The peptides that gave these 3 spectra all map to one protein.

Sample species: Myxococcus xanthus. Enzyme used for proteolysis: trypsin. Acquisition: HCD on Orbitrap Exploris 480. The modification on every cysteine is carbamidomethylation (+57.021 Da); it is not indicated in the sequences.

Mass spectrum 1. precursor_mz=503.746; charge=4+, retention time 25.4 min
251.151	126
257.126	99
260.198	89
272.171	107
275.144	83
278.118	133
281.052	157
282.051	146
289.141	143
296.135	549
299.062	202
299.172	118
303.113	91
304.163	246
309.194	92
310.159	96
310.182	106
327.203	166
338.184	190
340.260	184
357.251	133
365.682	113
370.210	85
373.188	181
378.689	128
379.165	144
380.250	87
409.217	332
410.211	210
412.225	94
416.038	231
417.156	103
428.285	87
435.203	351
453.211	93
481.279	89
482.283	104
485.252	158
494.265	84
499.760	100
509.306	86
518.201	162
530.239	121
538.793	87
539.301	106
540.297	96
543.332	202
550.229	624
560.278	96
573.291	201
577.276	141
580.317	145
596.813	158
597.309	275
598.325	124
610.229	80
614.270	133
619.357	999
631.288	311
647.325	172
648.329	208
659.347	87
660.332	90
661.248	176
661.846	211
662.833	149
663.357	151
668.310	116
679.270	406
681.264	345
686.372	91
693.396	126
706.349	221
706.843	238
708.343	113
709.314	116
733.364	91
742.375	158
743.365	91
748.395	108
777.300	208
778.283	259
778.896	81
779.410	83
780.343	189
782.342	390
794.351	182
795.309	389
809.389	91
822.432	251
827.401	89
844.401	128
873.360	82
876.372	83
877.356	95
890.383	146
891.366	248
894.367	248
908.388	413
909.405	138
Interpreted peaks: 550.23 y4 | 296.14 b3 | 679.27 y5 | 435.20 y3 | 409.22 b4 | 304.16 y2 | 661.25 y5-H2O | 748.40 b7 | 538.79 b10++
Peptide call: SAHIPELKAEWAEDMER (98%)

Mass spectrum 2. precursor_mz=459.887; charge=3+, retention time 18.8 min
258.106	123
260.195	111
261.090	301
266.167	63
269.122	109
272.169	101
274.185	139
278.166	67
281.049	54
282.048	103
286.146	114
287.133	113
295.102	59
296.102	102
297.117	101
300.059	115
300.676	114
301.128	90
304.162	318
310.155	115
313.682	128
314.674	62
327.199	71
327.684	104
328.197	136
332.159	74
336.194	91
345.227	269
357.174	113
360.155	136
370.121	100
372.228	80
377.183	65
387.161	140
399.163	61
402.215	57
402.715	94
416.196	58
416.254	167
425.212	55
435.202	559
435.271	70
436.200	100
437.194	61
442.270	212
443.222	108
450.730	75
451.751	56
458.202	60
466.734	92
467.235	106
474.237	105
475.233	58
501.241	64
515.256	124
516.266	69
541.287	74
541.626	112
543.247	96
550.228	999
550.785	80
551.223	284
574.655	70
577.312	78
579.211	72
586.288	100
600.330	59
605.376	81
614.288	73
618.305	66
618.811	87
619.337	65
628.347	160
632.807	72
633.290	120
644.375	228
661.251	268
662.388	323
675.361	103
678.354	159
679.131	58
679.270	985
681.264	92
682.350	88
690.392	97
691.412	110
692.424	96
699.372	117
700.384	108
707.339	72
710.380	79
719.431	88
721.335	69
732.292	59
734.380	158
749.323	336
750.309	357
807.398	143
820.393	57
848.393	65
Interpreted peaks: 550.23 y4 | 679.27 y5 | 435.20 y3 | 750.31 y6 | 304.16 y2 | 661.25 y5-H2O | 442.27 b4 | 628.35 b5 | 699.37 b6 | 286.15 y2-H2O | 287.13 y2-NH3 | 682.35 b6-NH3 | 314.67 b5++ | 458.20 int. AEWA | 732.29 y6-H2O
Peptide call: LKAEWAEDMER (99%)

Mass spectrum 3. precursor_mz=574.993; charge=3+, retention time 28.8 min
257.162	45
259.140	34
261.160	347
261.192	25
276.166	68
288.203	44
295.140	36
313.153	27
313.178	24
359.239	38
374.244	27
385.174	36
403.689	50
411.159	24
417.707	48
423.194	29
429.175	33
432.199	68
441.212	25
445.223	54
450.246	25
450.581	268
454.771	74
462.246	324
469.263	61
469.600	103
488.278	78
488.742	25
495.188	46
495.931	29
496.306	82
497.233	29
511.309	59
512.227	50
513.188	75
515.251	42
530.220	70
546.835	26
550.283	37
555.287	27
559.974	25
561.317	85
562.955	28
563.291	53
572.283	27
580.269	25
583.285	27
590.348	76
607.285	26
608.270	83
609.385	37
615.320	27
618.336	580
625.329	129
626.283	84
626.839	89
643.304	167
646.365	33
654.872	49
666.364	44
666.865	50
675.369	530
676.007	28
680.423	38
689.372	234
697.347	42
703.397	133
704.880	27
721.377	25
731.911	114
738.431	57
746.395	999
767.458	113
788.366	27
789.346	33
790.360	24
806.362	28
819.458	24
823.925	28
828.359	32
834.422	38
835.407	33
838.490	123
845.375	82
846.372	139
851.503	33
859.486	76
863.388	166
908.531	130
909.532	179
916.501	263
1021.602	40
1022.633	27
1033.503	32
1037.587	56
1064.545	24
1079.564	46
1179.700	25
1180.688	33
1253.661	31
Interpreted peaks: 618.34 y13-NH3++ | 675.37 y14++ | 261.16 b2 | 450.58 y14+++ | 909.53 y9 | 838.49 y8 | 731.91 y15++ | 767.46 y7 | 626.84 y13++ | 496.31 y4 | 488.28 y15+++ | 1037.59 y10 | 666.87 y14-H2O++ isotope | 666.36 y14-H2O++ | 359.24 y3 | 680.42 y6 | 609.39 y5 | 313.15 int. PGGT | 374.24 b3 | 441.21 int. PGGTQ
Peptide call: FILPGGTQAASALHLAR (99%)

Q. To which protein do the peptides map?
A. Corrinoid adenosyltransferase (HNV28_09475, A0A4Y6CFT6).

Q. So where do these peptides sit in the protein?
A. SAHIPELKAEWAEDMER (80-96), LKAEWAEDMER (86-96), FILPGGTQAASALHLAR (111-127).

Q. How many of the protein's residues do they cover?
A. Coverage = 34/186 residues = 18%.